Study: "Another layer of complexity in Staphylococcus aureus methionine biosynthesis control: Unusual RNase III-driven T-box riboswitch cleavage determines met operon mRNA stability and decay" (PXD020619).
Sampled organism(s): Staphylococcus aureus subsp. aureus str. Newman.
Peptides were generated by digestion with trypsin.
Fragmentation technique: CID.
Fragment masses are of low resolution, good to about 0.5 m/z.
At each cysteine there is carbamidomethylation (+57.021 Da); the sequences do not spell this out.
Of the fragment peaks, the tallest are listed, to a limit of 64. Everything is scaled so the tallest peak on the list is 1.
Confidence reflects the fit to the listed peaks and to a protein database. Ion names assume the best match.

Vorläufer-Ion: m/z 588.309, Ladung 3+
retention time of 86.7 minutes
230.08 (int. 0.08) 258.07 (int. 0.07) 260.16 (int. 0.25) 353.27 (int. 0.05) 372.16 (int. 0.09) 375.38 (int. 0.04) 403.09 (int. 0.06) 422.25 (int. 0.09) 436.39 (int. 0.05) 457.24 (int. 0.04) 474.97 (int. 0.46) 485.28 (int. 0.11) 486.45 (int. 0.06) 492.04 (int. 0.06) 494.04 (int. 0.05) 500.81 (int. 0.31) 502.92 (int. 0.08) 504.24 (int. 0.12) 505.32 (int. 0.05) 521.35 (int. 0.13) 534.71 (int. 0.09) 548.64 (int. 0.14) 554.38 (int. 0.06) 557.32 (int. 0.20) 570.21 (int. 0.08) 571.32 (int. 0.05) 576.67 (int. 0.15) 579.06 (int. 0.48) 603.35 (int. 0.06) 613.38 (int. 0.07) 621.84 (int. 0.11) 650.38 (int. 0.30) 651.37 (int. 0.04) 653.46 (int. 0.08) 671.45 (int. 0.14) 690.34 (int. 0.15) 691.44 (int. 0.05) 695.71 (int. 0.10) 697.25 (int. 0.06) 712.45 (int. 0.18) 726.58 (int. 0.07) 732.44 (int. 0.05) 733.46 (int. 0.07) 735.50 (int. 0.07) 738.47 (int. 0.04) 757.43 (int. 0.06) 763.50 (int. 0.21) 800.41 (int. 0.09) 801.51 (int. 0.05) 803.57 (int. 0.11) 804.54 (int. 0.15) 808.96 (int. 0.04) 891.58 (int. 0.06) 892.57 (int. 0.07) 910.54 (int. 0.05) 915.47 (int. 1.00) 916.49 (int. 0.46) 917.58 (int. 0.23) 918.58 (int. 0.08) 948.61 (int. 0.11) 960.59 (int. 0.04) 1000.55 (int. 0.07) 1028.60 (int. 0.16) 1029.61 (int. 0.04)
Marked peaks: 422.25 -> y4+; 521.35 -> y5+ +V; 650.38 -> y6+ +E; 763.50 -> y7+ +L; 892.57 -> y8+ +E; 757.43 -> b6+; 436.39 -> b7++ +N; 1000.55 -> b8+ +E; 500.81 -> b8++; 557.32 -> b9++ +L; 621.84 -> b10++ +E; 671.45 -> b11++ +V; 735.50 -> b13++ +GA; 504.24 -> y9++ or y5-NH3+; 651.37 -> y6+ 13C
Sequences that fit:
#1 FRPINENELEVGAFK (confidence 99%)
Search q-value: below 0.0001; Neutral mass: 1761.905 Da